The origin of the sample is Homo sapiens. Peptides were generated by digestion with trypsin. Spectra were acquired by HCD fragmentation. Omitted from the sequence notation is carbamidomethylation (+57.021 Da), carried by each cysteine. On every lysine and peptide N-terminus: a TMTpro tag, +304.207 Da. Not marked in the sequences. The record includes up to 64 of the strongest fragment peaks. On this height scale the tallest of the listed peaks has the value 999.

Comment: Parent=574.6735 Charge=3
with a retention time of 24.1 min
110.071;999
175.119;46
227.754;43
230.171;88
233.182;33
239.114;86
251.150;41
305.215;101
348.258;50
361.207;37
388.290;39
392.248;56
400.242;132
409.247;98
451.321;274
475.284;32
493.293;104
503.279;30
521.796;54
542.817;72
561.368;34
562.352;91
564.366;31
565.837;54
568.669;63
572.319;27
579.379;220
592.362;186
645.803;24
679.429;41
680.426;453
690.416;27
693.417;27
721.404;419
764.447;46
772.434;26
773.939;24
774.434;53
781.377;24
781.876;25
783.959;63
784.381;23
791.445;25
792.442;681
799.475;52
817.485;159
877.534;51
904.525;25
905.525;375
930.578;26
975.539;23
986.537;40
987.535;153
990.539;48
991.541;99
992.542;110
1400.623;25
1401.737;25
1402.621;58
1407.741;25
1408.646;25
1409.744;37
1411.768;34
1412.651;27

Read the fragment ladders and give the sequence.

The precursor's neutral mass is 1720.999 Da, given m/z 574.6735 and charge 3+.

Series: y; read from: C-terminus; start: water plus a proton (19.018):
y1 451.321: +432.303 = K(+304.21)
y2 579.379: +128.058 = Q
y3 680.426: +101.047 = T
y4 817.485: +137.059 = H
y5 930.578: +113.093 = L/I
Remaining mass between the last y ion and MH+: 791.43 = a gap, left open

Stepping through the b ions from the N-terminus, beginning from a proton (1.007):
b1 392.248: +391.241 = S with the terminal +304.21
b2 493.293: +101.045 = T
b3 592.362: +99.069 = V
b4 721.404: +129.042 = E
b5 792.442: +71.038 = A
b6 905.525: +113.083 = L/I

Match = STVEALHTQK, mass (calc.) = 1720.997 Da. The masses do not tell L from I, so that choice is not read from the ladders.

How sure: 99%
Ion assignments:
y1: 451.321
y2: 579.379
y3: 680.426
y4: 817.485
y4++: 409.247
y5: 930.578
b1: 392.248
b2: 493.293
b3: 592.362
b4: 721.404
b5: 792.442
b6: 905.525
b7++: 521.796
b8++: 572.319
y2-H2O: 561.368
y2-NH3: 562.352
y4-H2O: 799.475
y4-H2O++: 400.242
b2-H2O: 475.284
b5-H2O: 774.434
a3: 564.366
a5: 764.447
a6: 877.534
prec-H2O+++: 568.669
int HT: 239.114
int LH: 251.150
imm H: 110.071
intact tag: 305.215